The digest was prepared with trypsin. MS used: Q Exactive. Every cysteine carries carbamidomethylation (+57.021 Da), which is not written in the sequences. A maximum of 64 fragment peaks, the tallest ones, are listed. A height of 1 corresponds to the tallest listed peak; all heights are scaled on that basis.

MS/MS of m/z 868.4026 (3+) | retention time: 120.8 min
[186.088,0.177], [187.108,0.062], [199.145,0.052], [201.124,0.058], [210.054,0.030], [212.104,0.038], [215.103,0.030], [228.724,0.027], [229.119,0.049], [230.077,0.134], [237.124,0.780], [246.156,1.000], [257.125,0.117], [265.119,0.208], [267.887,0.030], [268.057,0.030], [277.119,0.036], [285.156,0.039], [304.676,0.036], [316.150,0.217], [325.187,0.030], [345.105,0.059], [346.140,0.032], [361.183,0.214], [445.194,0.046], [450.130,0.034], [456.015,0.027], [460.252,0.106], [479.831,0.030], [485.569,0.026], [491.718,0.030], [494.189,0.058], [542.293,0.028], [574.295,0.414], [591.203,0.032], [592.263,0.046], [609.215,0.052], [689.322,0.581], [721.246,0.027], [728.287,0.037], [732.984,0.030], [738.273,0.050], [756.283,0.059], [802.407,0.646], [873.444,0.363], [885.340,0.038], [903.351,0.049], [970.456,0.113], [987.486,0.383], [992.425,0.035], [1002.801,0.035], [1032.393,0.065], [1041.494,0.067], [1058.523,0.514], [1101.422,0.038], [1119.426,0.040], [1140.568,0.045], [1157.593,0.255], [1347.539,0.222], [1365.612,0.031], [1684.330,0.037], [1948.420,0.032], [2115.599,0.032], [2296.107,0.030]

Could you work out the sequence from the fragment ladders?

The precursor ion (m/z 868.4026, charge 3+) has a neutral mass of 2602.186 Da.

Reading the y ions from the C-terminus, with water plus a proton (19.018) as the start:
y2 246.156: +227.138 = a gap that could be A + R, or L/I + N, or Q + V
y3 361.183: +115.027 = D
y4 460.252: +99.069 = V
y5 574.295: +114.043 = N
y6 689.322: +115.027 = D
y7 802.407: +113.085 = L/I
y8 873.444: +71.037 = A
y9 987.486: +114.042 = N
y10 1058.523: +71.037 = A
y11 1157.593: +99.070 = V
Difference between MH+ and the last y ion: 1445.60 = an unresolved gap

Beginning at a proton (1.007), read the b ions from the N-terminus:
b2 265.119: +264.112 = a gap that could be T + Y
b4 494.189: +229.070 = a gap that could be D + N
b5 609.215: +115.026 = D
b6 756.283: +147.068 = F
b7 903.351: +147.068 = F
b8 1032.393: +129.042 = E
b9 1119.426: +87.033 = S
b11 1347.539: +228.113 = a gap that could be D + L/I, or E + V, or M + P

From b 1347.539, y 1157.593 and the neutral mass: 99.07 = V

These singly charged ions give only part of the sequence: <gap 264.112><gap 229.070>DFFES<gap 228.113>VVANALDNVD<gap 227.138>. I and L are not distinguished.

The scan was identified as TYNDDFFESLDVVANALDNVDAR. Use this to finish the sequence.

TY accounts for the 264.112 gap (calc. 264.111).
ND accounts for the 229.070 gap (calc. 229.070).
LD accounts for the 228.113 gap (calc. 228.111).
AR accounts for the 227.138 gap (calc. 227.138).
Its calculated mass is 2602.182 Da, and the precursor gives 2602.186.

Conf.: 99%
Assignments:
mz,ion
246.156,y(2)
361.183,y(3)
460.252,y(4)
574.295,y(5)
689.322,y(6)
802.407,y(7)
873.444,y(8)
987.486,y(9)
1058.523,y(10)
1157.593,y(11)
265.119,b(2)
494.189,b(4)
609.215,b(5)
756.283,b(6)
903.351,b(7)
1032.393,b(8)
1119.426,b(9)
1347.539,b(11)
970.456,y(9)-NH3
1041.494,y(10)-NH3
1140.568,y(11)-NH3
591.203,b(5)-H2O
738.273,b(6)-H2O
885.340,b(7)-H2O
1101.422,b(9)-H2O
237.124,a(2)
728.287,a(6)
186.088,int. AN
187.108,int. DV-CO
199.145,int. VV
201.124,int. SL
215.103,int. DV
229.119,int. LD
230.077,int. ND
257.125,int. ANA
277.119,int. FE
285.156,int. VAN
316.150,int. SLD
345.105,int. NDD
445.194,int. ESLD